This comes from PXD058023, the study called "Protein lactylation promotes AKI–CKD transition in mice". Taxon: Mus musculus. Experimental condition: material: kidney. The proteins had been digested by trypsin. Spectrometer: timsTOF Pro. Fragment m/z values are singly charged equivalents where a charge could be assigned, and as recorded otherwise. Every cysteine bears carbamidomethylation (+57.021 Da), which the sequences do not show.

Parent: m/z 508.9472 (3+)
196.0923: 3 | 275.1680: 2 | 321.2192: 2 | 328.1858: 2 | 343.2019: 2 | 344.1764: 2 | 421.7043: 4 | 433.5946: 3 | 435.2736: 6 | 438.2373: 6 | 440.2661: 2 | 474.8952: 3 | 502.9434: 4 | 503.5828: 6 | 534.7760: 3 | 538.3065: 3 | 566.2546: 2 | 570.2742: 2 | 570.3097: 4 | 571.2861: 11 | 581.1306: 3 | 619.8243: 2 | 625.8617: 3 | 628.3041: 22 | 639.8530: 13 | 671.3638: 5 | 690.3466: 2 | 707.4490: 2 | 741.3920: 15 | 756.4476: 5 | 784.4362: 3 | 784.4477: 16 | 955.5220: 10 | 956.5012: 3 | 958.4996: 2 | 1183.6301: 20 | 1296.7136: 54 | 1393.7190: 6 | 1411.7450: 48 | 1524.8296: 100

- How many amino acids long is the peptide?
  The peptide has 13 residues.

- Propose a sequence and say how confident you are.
  LDLVEK[+86.0368]IGDTHAK (prob. 0.90)

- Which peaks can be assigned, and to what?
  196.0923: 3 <n/a> | 275.1680: 2 <n/a> | 321.2192: 2 <n/a> | 328.1858: 2 <int DLV> | 343.2019: 2 <n/a> | 344.1764: 2 <n/a> | 421.7043: 4 <n/a> | 433.5946: 3 <n/a> | 435.2736: 6 <n/a> | 438.2373: 6 <n/a> | 440.2661: 2 <b7-H2O(2+)> | 474.8952: 3 <n/a> | 502.9434: 4 <parent-H2O(3+)> | 503.5828: 6 <n/a> | 534.7760: 3 <n/a> | 538.3065: 3 <n/a> | 566.2546: 2 <n/a> | 570.2742: 2 <n/a> | 570.3097: 4 <b5> | 571.2861: 11 <y5> | 581.1306: 3 <n/a> | 619.8243: 2 <n/a> | 625.8617: 3 <n/a> | 628.3041: 22 <y6> | 639.8530: 13 <y11-H2O(2+)> | 671.3638: 5 <n/a> | 690.3466: 2 <n/a> | 707.4490: 2 <n/a> | 741.3920: 15 <y7> | 756.4476: 5 <a6> | 784.4362: 3 <n/a> | 784.4477: 16 <b6> | 955.5220: 10 <y8> | 956.5012: 3 <n/a> | 958.4996: 2 <n/a> | 1183.6301: 20 <y10> | 1296.7136: 54 <y11> | 1393.7190: 6 <y12-H2O> | 1411.7450: 48 <y12> | 1524.8296: 100 <parent>

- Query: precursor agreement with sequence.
  Expected m/z 508.9471; deviation +0.2 ppm.

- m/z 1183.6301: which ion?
  The m/z 1183.6301 peak is y10, meaning the last 10 residues (VEKIGDTHAK), charge 1+.

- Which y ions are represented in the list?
  y5, y6, y7, y8, y10, y11 and y12.

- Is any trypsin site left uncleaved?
  The peptide contains none.